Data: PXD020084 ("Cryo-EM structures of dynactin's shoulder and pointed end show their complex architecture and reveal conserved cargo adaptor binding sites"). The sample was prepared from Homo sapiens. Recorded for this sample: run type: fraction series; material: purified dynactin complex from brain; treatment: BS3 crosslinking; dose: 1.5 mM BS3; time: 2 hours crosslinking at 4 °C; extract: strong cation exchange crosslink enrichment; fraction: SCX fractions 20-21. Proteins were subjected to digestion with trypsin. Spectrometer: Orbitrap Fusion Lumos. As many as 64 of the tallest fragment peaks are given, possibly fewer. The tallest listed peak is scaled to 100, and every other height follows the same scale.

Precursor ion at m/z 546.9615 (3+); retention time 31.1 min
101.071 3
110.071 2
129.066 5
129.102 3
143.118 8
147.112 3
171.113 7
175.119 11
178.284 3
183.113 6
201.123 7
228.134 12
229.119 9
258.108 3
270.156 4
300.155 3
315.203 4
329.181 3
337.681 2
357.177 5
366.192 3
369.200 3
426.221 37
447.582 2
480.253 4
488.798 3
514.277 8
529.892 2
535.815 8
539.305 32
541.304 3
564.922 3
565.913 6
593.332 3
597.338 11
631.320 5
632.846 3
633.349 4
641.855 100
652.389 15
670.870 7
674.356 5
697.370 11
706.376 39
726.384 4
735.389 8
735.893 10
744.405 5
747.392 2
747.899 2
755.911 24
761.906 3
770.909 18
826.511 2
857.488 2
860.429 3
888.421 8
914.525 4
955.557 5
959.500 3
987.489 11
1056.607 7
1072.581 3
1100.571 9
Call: GAVEPDRYVILGGHR
Estimated confidence: confident
Molecular formula: C72H115N23O21 | Error: -0.7 ppm | Residues whose order the peaks leave open: G1-A2, G13-H14
Annotation: 101.071 is a2, 110.071 is immonium H, 129.066 is b2, 143.118 is AV-CO internal, 171.113 is AV internal, 175.119 is y1, 201.123 is VE-CO internal, 228.134 is b3, 229.119 is VE internal, 270.156 is y5^2, 300.155 is AVE internal, 329.181 is a4, 357.177 is b4, 369.200 is y3, 426.221 is y4, 535.815 is y9^2, 539.305 is y5, 593.332 is y10^2, 631.320 is PDRYV internal, 632.846 is y11-H2O^2, 633.349 is y11-H2O^2 isotope, 641.855 is y11^2, 652.389 is y6, 697.370 is y12-H2O^2, 706.376 is y12^2, 744.405 is PDRYVI internal, 747.392 is y13-NH3^2, 747.899 is y13-NH3^2 isotope, 755.911 is y13^2, 860.429 is a8, 888.421 is b8, 914.525 is y8, 959.500 is a9, 987.489 is b9, 1072.581 is a10, 1100.571 is b10